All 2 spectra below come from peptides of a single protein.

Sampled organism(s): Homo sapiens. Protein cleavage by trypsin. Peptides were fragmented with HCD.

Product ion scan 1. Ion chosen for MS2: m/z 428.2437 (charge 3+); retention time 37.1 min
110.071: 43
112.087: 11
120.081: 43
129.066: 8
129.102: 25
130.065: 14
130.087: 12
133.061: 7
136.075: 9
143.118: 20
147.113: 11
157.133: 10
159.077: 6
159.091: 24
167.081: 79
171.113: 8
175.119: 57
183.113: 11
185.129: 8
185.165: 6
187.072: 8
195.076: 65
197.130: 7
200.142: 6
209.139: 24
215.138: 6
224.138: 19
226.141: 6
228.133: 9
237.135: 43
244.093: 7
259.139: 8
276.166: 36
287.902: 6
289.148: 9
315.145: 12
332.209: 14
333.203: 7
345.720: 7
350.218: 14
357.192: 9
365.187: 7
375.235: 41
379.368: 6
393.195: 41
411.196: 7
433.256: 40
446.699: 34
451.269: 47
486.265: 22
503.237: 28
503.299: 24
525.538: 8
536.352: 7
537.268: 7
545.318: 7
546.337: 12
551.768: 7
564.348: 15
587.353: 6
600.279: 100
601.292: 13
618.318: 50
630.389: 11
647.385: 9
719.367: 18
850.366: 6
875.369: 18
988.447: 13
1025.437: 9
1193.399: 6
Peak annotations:
y1 175.119
y2 276.166
y3 375.235
y4 503.299
y5 618.318
y6 719.367
b2 237.135
b3 350.218
b4 451.269
b4(2+) 226.141
b5 564.348
b6(2+) 333.203
y2-NH3 259.139
y4-NH3 486.265
y5-NH3 601.292
b3-H2O 332.209
b4-H2O 433.256
b5-H2O 546.337
b6-H2O 647.385
a2 209.139
a5 536.352
LT-H2O internal 197.130
LT internal 215.138
QV internal 228.133
DQ internal 244.093
imm. H 110.071
imm. R-NH3 112.087
Shortlist:
  HVLTLTDQVTR (0.99)

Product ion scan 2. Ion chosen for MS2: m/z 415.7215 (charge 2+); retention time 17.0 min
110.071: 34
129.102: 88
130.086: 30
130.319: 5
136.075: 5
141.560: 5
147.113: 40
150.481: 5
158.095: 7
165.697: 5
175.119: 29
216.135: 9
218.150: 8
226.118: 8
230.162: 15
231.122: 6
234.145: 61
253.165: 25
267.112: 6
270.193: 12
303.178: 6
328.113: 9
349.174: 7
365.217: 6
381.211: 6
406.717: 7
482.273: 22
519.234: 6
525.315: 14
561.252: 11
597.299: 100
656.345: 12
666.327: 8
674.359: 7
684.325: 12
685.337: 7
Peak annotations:
y1 147.113
y2 234.145
y3 349.174
y5 561.252
b2 270.193
b4 482.273
b5 597.299
b6 684.325
y1-H2O 129.102
y1-NH3 130.086
y2-H2O 216.135
b2-NH3 253.165
b6-H2O 666.327
parent-H2O(2+) 406.717
PDD internal 328.113
Shortlist:
  LRPDDSK (0.95)

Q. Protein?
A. Integrin beta-3 (ITGB3, P05106).

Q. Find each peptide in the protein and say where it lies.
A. LRPDDSK (118-124), HVLTLTDQVTR (218-228).

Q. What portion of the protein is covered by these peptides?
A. Sequence coverage is 2% (18 of 788 residues).